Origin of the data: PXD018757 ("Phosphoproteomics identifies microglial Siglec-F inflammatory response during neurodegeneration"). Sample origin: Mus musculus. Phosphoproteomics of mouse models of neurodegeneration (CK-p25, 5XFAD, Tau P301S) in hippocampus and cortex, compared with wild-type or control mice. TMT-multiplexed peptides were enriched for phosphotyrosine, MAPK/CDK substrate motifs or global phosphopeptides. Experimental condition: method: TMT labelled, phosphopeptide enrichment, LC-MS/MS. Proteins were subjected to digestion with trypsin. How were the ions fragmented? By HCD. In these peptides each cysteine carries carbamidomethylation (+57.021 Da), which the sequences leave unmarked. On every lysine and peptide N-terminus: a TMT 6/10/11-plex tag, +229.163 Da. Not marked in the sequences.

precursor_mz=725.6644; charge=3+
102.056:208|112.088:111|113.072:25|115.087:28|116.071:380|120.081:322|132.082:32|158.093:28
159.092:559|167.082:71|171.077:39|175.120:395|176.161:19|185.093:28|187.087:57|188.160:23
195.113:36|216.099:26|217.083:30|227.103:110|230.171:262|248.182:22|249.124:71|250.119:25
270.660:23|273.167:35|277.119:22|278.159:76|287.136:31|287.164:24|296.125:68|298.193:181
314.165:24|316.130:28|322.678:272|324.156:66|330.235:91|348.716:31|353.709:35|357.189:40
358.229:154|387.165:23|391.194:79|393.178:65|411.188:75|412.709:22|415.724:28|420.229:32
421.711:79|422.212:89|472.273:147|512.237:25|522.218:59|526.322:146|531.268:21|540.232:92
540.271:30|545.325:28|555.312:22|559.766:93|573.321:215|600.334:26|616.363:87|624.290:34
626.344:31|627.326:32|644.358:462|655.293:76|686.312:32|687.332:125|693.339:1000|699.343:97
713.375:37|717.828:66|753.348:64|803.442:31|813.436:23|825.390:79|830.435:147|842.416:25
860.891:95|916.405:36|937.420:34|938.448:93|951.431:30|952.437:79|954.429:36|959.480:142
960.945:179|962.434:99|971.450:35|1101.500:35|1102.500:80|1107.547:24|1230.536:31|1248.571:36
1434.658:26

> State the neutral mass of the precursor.
First m/z − 1.00728, then × 3: 2173.971 Da.

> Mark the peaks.
y1 +R (175.12), y3 +SE (391.19), y5 2+ +PR (322.68), b1 +Q (358.23), b2 +N (472.27), b3 +T (573.32), b4 +A (644.36), b5 +W (830.44), b6 +E (959.48), y1-NH3 (158.09), y2-NH3 (287.14), y5-NH3 2+ (314.17), y6-H3PO4 (713.38), y6-H3PO4 2+ (357.19), y7-H3PO4 (842.42), y7-H3PO4 2+ (421.71), y8-H3PO4 (971.45), y9-H3PO4 2+ (559.77), y10-H3PO4 2+ (624.29), b3-H2O (555.31), b4-H2O (626.34), b4-NH3 (627.33), a1 (330.24), a3 (545.33), a4 (616.36), int AWE (387.17), imm. E (102.06), imm. R-NH3 (112.09), imm. F (120.08), imm. W (159.09), tag ion (230.17)

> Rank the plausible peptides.
QNTAWEFEES(+79.97)PRSER
Confidence: very likely

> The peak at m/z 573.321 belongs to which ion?
At m/z 573.321 the ion is b3, which denotes the first 3 residues (QNT), charge 1+.

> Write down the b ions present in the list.
b1, b2, b3, b4, b5 and b6.

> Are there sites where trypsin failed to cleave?
1 missed, following R12.